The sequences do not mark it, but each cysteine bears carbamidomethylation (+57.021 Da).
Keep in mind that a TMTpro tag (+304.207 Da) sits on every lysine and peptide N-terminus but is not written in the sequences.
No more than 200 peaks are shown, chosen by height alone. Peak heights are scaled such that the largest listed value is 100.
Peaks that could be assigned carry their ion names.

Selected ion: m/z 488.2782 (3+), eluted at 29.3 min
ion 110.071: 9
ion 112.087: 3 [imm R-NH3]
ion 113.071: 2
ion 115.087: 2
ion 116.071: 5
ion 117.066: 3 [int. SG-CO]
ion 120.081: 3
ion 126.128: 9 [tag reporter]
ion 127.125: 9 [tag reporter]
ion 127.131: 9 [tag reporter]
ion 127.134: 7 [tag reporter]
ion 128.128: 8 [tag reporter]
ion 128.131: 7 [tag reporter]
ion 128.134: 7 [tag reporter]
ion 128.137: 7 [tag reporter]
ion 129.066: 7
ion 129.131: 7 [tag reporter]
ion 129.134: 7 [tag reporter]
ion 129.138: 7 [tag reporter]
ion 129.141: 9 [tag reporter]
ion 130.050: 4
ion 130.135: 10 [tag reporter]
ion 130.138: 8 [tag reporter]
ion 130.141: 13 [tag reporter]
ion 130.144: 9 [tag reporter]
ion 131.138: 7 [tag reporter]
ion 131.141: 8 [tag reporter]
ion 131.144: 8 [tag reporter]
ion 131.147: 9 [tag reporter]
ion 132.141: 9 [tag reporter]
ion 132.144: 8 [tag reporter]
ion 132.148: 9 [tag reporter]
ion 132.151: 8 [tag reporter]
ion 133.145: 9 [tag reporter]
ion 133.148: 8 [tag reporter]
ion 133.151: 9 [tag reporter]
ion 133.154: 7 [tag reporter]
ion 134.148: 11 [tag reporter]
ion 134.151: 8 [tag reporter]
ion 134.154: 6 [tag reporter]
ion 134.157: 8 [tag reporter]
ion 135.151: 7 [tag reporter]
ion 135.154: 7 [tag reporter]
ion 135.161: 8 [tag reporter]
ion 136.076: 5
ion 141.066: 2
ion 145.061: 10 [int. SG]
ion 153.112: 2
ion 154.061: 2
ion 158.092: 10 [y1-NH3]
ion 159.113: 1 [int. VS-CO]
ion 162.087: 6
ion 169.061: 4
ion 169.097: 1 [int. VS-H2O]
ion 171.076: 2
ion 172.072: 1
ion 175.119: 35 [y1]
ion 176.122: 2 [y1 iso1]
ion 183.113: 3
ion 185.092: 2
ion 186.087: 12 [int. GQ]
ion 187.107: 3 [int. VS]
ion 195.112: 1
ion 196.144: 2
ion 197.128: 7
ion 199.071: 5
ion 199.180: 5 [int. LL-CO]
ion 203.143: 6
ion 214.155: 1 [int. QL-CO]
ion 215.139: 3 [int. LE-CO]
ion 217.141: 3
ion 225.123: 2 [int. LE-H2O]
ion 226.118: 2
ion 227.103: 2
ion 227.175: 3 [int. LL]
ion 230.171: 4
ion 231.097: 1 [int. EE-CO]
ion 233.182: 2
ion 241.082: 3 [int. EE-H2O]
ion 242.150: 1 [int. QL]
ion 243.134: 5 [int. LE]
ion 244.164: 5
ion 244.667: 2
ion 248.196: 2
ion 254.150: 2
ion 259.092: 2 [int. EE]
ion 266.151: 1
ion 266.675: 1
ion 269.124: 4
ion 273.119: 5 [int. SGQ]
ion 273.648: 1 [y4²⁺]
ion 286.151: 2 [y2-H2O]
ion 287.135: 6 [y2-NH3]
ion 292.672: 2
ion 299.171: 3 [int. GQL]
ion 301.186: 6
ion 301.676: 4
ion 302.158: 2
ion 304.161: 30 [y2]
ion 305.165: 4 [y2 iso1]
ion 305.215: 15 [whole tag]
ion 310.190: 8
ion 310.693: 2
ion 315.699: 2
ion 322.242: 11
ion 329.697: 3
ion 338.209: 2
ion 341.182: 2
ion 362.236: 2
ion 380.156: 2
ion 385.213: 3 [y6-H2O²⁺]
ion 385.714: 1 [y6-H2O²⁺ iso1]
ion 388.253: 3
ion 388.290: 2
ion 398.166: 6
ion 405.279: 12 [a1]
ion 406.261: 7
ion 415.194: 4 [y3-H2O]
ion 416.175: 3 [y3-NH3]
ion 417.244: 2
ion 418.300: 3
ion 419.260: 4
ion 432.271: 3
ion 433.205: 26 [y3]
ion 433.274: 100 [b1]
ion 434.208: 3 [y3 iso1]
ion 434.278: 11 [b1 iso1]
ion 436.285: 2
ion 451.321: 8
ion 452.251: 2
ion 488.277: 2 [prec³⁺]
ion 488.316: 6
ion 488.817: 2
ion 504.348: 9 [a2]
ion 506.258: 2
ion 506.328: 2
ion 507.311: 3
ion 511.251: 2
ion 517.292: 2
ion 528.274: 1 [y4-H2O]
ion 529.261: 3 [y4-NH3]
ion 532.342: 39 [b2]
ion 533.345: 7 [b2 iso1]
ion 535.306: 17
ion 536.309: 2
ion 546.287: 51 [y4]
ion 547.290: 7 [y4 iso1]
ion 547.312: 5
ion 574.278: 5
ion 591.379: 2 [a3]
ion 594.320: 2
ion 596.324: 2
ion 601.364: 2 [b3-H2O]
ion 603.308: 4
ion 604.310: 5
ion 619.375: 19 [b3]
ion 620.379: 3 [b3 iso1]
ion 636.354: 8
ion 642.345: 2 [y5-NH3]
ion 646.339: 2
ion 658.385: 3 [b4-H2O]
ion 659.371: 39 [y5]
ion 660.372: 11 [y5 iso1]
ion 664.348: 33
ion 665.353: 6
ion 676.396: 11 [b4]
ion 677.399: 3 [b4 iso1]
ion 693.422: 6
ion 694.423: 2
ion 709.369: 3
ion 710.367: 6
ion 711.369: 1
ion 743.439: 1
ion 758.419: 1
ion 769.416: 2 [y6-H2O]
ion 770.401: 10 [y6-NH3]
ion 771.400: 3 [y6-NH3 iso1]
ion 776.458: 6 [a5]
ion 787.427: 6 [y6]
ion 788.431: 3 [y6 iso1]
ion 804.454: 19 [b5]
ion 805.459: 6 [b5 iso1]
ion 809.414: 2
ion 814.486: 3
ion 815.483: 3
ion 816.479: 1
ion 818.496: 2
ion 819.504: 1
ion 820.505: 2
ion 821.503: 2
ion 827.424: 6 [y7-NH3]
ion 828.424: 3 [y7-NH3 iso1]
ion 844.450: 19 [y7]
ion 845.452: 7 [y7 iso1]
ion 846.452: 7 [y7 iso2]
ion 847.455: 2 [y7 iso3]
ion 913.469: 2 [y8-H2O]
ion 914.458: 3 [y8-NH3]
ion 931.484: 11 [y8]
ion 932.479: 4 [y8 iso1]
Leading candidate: QVSGQLLEER, 0.99
Share of listed intensity explained: 73%
From protein: Mitotic spindle assembly checkpoint protein MAD1 (MAD1L1, Q9Y6D9)
Taxon: Homo sapiens
Neutral mass: 1461.813 Da
Order not shown by the fragments: none

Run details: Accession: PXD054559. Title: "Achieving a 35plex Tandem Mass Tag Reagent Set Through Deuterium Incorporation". In terms of species, the sample is from Homo sapiens. Experimental condition: material: cells. Enzymatic digestion was performed using trypsin. Fragmentation: HCD.